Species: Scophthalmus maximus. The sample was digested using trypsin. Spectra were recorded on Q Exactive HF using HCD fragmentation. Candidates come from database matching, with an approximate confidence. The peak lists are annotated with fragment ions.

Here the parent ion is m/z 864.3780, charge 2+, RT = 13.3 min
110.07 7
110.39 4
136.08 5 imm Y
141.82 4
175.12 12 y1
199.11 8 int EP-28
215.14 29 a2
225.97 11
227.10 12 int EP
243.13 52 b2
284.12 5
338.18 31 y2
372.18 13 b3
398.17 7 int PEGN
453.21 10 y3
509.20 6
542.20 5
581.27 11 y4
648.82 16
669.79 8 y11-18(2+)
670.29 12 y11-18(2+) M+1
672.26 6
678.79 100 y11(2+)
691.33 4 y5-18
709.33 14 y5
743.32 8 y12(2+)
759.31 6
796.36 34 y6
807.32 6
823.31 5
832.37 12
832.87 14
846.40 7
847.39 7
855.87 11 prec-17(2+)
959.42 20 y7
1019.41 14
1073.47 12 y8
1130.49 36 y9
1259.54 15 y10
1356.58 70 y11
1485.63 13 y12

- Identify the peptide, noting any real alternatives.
  IEEPEGNYSQQDYR - 99%

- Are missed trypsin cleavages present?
  None present.